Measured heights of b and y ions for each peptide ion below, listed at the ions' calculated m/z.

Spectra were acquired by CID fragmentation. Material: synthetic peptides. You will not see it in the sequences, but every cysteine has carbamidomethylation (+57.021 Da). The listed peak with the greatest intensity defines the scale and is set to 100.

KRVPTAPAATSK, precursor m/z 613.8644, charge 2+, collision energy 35
234.145 [25] (y2+)
285.203 [23] (b2+)
323.182 [11] (y7++)
327.208 [1] (b6++)
335.193 [35] (y3+)
373.706 [1] (y8++)
384.272 [19] (b3+)
406.230 [19] (y4+)
411.253 [9] (b8++)
422.232 [1] (y9++)
446.772 [22] (b9++)
477.267 [6] (y5+)
481.325 [4] (b4+)
497.296 [34] (b10++)
540.812 [54] (b11++)
549.817 [100] (y11++)
574.320 [78] (y6+)
582.372 [32] (b5+)
645.357 [11] (y7+)
653.409 [74] (b6+)
746.404 [2] (y8+)
750.462 [9] (b7+)
821.499 [38] (b8+)
843.457 [46] (y9+)
892.536 [67] (b9+)
942.525 [43] (y10+)
993.584 [27] (b10+)
1080.616 [16] (b11+)
1098.627 [23] (y11+)

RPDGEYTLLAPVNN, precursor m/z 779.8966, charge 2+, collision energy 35
247.104 [3] (y2+)
254.161 [1] (b2+)
369.188 [1] (b3+)
426.210 [9] (b4+)
443.225 [55] (y4+)
514.262 [26] (y5+)
523.269 [1] (b9++)
555.252 [1] (b5+)
558.788 [1] (b10++)
607.314 [1] (b11++)
627.346 [6] (y6+)
713.870 [12] (b13++)
718.315 [2] (b6+)
740.430 [3] (y7+)
819.363 [2] (b7+)
841.478 [1] (y8+)
932.447 [11] (b8+)
1004.541 [2] (y9+)
1045.531 [39] (b9+)
1116.568 [100] (b10+)
1190.605 [1] (y11+)
1213.621 [1] (b11+)
1312.690 [6] (b12+)
1426.733 [1] (b13+)

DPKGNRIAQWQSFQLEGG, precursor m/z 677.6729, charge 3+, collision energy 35
213.087 [1] (b2+)
262.103 [4] (y3+)
334.677 [1] (b6++)
341.182 [1] (b3+)
375.187 [5] (y4+)
391.219 [1] (b7++)
398.203 [1] (b4+)
426.738 [4] (b8++)
490.767 [5] (b9++)
503.246 [6] (y5+)
512.246 [2] (b5+)
583.807 [12] (b10++)
647.836 [20] (b11++)
650.314 [11] (y6+)
668.347 [16] (b6+)
691.352 [8] (b12++)
737.346 [5] (y7+)
760.386 [3] (y13++)
764.886 [29] (b13++)
781.432 [2] (b7+)
817.408 [3] (y14++)
828.916 [94] (b14++)
845.918 [3] (y15++)
852.469 [3] (b8+)
885.458 [100] (b15++)
909.966 [16] (y16++)
949.979 [80] (b16++)
958.492 [2] (y17++)
978.490 [1] (b17++)
980.527 [1] (b9+)
1051.484 [2] (y9+)
1166.607 [1] (b10+)
1179.543 [1] (y10+)
1294.665 [1] (b11+)

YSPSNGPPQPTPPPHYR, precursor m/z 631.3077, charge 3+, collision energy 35
238.124 [1] (y3++)
251.103 [13] (b2+)
286.651 [3] (y4++)
335.177 [6] (y5++)
338.182 [2] (y2+)
348.155 [1] (b3+)
383.703 [63] (y6++)
434.227 [1] (y7++)
435.187 [4] (b4+)
475.241 [5] (y3+)
482.754 [33] (y8++)
546.783 [9] (y9++)
549.230 [16] (b5+)
572.294 [10] (y4+)
595.309 [8] (y10++)
606.252 [10] (b6+)
643.836 [32] (y11++)
669.347 [8] (y5+)
672.346 [32] (y12++)
703.305 [2] (b7+)
729.368 [12] (y13++)
766.399 [69] (y6+)
772.884 [6] (y14++)
800.357 [2] (b8+)
821.410 [100] (y15++)
859.402 [3] (b16++)
864.926 [4] (y16++)
867.447 [2] (y7+)
928.416 [11] (b9+)
964.500 [19] (y8+)
1025.469 [1] (b10+)
1092.558 [1] (y9+)
1126.516 [6] (b11+)
1189.611 [1] (y10+)
1223.569 [1] (b12+)
1286.664 [1] (y11+)
1320.622 [1] (b13+)

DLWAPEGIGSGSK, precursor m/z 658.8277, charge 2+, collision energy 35
229.118 [3] (b2+)
234.145 [1] (y2+)
291.166 [1] (y3+)
303.166 [1] (y7++)
378.198 [1] (y4+)
415.198 [29] (b3+)
416.214 [8] (y9++)
435.220 [7] (y5+)
451.733 [1] (y10++)
486.235 [49] (b4+)
544.772 [49] (y11++)
548.304 [1] (y6+)
583.287 [1] (b5+)
601.314 [1] (y12++)
605.325 [3] (y7+)
712.330 [2] (b6+)
734.368 [1] (y8+)
769.352 [1] (b7+)
831.421 [100] (y9+)
882.436 [6] (b8+)
902.458 [48] (y10+)
939.457 [2] (b9+)
1026.489 [1] (b10+)
1083.510 [1] (b11+)
1088.537 [7] (y11+)
1170.543 [1] (b12+)

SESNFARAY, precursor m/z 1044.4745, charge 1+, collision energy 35
304.114 [1] (b3+)
409.219 [2] (y3+)
418.157 [1] (b4+)
480.257 [2] (y4+)
565.225 [5] (b5+)
627.325 [5] (y5+)
636.262 [3] (b6+)
741.368 [5] (y6+)
792.363 [35] (b7+)
828.400 [100] (y7+)
863.401 [18] (b8+)
957.442 [2] (y8+)

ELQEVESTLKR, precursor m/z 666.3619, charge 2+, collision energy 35
243.134 [2] (b2+)
303.214 [7] (y2+)
367.214 [1] (y6++)
371.193 [6] (b3+)
416.298 [10] (y3+)
416.748 [10] (y7++)
481.269 [4] (y8++)
500.235 [14] (b4+)
517.346 [12] (y4+)
545.299 [43] (y9++)
579.306 [1] (b10++)
599.304 [9] (b5+)
601.841 [27] (y10++)
604.378 [59] (y5+)
728.346 [6] (b6+)
733.420 [100] (y6+)
815.378 [2] (b7+)
832.489 [64] (y7+)
916.426 [1] (b8+)
961.531 [54] (y8+)
1029.510 [2] (b9+)
1089.590 [16] (y9+)
1157.605 [1] (b10+)
1202.674 [1] (y10+)

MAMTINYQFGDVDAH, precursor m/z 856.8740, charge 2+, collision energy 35
334.125 [3] (b3+)
342.141 [11] (y3+)
380.667 [1] (y7++)
435.173 [6] (b4+)
441.209 [10] (y4+)
526.228 [1] (y9++)
548.257 [9] (b5+)
556.236 [9] (y5+)
583.249 [1] (y10++)
613.258 [37] (y6+)
639.791 [3] (y11++)
662.300 [5] (b6+)
690.315 [6] (y12++)
755.835 [25] (y13++)
760.326 [65] (y7+)
791.354 [6] (y14++)
825.363 [14] (b7+)
888.385 [25] (y8+)
953.422 [9] (b8+)
1051.448 [40] (y9+)
1100.490 [7] (b9+)
1157.512 [3] (b10+)
1165.491 [100] (y10+)
1272.539 [5] (b11+)
1278.575 [23] (y11+)
1371.607 [6] (b12+)
1379.623 [14] (y12+)
1486.634 [3] (b13+)
1510.663 [2] (y13+)
1557.671 [4] (b14+)
1581.700 [1] (y14+)

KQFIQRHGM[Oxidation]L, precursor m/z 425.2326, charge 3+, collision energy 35
129.084 [5] (b2++)
132.102 [1] (y1+)
237.112 [1] (y4++)
257.161 [1] (b2+)
259.160 [1] (b4++)
279.137 [2] (y2+)
315.163 [1] (y5++)
336.159 [2] (y3+)
379.192 [1] (y6++)
401.240 [4] (b6++)
404.229 [100] (b3+)
435.734 [1] (y7++)
469.770 [11] (b7++)
473.218 [2] (y4+)
498.280 [10] (b8++)
509.269 [19] (y8++)
517.313 [3] (b4+)
573.298 [32] (y9++)
629.319 [2] (y5+)
645.372 [1] (b5+)
757.377 [1] (y6+)
801.473 [1] (b6+)
870.461 [1] (y7+)
938.532 [1] (b7+)
995.553 [1] (b8+)
1017.530 [1] (y8+)

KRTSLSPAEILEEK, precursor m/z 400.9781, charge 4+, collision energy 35
129.422 [2] (b3+++)
138.581 [1] (y2++)
143.105 [1] (b2++)
147.113 [3] (y1+)
196.127 [1] (b5+++)
203.103 [1] (y3++)
225.138 [1] (b6+++)
237.145 [1] (b4++)
257.489 [3] (b7+++)
259.645 [29] (y4++)
276.155 [8] (y2+)
281.168 [9] (b8+++)
285.203 [1] (b2+)
293.687 [1] (b5++)
316.187 [40] (y5++)
324.182 [32] (b9+++)
337.203 [6] (b6++)
361.877 [17] (b10+++)
385.730 [25] (b7++)
386.251 [25] (b3+)
405.198 [7] (y3+)
416.227 [3] (y7++)
421.248 [55] (b8++)
442.586 [4] (b12+++)
464.753 [1] (y8++)
473.283 [1] (b4+)
491.603 [3] (y13+++)
508.269 [4] (y9++)
518.282 [96] (y4+)
542.311 [100] (b10++)
586.367 [1] (b5+)
598.854 [8] (b11++)
608.327 [1] (y11++)
631.366 [31] (y5+)
658.851 [1] (y12++)
663.375 [1] (b12++)
673.399 [1] (b6+)
760.409 [5] (y6+)
831.446 [1] (y7+)
928.499 [1] (y8+)
970.532 [1] (b9+)